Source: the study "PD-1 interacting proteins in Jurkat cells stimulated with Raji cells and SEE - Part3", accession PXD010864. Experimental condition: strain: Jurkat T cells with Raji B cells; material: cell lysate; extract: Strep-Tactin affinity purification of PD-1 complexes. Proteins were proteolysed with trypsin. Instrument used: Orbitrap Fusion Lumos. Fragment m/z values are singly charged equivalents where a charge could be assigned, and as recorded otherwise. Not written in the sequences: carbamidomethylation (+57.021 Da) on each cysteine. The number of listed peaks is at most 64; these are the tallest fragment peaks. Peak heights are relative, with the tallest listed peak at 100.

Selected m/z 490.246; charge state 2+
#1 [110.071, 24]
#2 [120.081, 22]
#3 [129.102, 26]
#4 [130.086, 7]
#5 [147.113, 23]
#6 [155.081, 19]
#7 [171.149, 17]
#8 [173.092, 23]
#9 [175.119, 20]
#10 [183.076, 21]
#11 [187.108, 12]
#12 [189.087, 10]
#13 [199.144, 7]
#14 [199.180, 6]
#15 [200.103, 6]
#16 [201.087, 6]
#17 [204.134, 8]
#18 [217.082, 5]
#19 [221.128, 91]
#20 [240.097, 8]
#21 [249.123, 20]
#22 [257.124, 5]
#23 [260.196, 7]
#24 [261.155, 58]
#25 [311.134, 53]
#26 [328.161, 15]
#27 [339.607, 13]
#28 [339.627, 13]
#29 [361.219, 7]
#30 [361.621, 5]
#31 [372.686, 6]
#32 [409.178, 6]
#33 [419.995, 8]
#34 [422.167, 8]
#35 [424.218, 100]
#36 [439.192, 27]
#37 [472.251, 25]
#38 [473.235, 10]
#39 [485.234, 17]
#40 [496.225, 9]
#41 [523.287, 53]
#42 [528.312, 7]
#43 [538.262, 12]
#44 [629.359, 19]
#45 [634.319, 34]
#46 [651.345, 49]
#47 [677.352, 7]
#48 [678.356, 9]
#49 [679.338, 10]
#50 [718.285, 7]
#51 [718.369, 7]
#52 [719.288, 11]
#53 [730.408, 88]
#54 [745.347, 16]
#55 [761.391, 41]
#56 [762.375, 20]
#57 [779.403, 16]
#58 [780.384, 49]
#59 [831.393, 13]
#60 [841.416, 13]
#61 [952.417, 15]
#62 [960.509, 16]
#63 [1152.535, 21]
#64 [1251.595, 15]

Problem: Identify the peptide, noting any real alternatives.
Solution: EAQQVYGGK
Certainty: confident, 99%
Other candidates: n/a

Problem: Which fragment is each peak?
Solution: y1-H2O 129.10 | y1-NH3 130.09 | y1 147.11 | a2 173.09 | b2-H2O 183.08 | y2-NH3 187.11 | b2 201.09 | y2 204.13 | y3 261.16 | b3-H2O 311.13 | int(AQQ) 328.16 | y4 424.22 | b4-H2O 439.19 | y5 523.29 | b5-H2O 538.26 | y6-NH3 634.32 | y6 651.35 | y7-NH3 762.38 | y7 779.40